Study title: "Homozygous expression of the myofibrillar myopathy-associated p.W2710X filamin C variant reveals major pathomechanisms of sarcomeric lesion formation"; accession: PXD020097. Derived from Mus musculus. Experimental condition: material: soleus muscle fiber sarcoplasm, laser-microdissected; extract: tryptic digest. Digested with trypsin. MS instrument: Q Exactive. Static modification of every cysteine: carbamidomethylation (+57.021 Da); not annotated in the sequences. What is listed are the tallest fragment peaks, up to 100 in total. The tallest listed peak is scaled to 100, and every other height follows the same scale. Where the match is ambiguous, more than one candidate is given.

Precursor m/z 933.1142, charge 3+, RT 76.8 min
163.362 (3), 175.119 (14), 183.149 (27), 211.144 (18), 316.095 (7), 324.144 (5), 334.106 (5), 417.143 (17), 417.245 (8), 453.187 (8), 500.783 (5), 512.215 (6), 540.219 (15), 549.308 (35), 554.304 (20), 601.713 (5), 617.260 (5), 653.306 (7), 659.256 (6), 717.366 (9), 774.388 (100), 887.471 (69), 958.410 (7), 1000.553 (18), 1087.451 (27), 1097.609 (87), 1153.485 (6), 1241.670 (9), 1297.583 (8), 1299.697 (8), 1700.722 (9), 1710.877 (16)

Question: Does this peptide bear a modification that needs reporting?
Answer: Nope.

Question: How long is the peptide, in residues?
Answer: Residue count: 25.

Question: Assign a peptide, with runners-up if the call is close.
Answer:
1. DSMTISWHEPLSDGGSPILGYHIER (prob. 99%)

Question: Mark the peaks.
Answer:
| m/z | ion |
|---|---|
| 175.119 | y1 |
| 183.149 | PL-CO internal |
| 211.144 | PL internal |
| 316.095 | b3-H2O |
| 324.144 | WH internal |
| 334.106 | b3 |
| 417.143 | b4-H2O |
| 417.245 | y3 |
| 453.187 | WHE internal |
| 500.783 | y8(2+) |
| 540.219 | SWHE internal |
| 549.308 | y9(2+) |
| 554.304 | y4 |
| 617.260 | b6-H2O |
| 717.366 | y5 |
| 774.388 | y6 |
| 887.471 | y7 |
| 958.410 | b8 |
| 1000.553 | y8 |
| 1087.451 | b9 |
| 1097.609 | y9 |
| 1241.670 | y11 |
| 1297.583 | b11 |
| 1700.722 | b16 |
| 1710.877 | y16 |